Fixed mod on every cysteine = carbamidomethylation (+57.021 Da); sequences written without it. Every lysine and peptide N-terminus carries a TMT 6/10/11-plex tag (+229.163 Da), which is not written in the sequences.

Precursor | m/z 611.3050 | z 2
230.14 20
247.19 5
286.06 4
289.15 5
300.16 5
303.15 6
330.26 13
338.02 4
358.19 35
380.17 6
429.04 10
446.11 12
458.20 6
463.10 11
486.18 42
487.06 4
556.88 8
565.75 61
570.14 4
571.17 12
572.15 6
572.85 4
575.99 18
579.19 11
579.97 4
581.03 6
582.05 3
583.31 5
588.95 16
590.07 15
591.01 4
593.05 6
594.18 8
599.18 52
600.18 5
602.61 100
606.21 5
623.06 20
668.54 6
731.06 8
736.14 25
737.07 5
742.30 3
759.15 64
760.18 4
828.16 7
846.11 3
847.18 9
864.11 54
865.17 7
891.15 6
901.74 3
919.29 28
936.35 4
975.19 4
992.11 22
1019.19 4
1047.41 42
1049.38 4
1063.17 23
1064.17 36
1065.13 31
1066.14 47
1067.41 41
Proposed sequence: QQLCCQR, 99%
Modified residues: only the fixed ones
Precursor mass error: -0.2 ppm
Intensity explained: 52%
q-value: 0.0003
Protein match: Sorting nexin-32 (Snx32, Q80ZJ7)
Order not fixed by the main ion series: none
Fragment matches: 602.61 parent-H2O²⁺, 759.15 b4, 864.11 y6, 599.18 b3, 486.18 b2, 1047.41 b6, 358.19 b1, 919.29 b5, 736.14 y5, 623.06 y4, 446.11 y3-NH3, 571.17 a3, 463.10 y3, 847.18 y6-NH3, 865.17 y6 isotope, 458.20 a2, 303.15 y2, 600.18 b3 isotope, 737.07 y5 isotope, 760.18 b4 isotope, 487.06 b2 isotope, 286.06 y2-NH3, 742.30 b4-NH3

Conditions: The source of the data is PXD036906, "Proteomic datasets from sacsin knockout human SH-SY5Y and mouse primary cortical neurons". Source species: Mus musculus. The digest was prepared with trypsin. Fragmentation method: CID. MS2 resolution: low (0.5 m/z tolerance).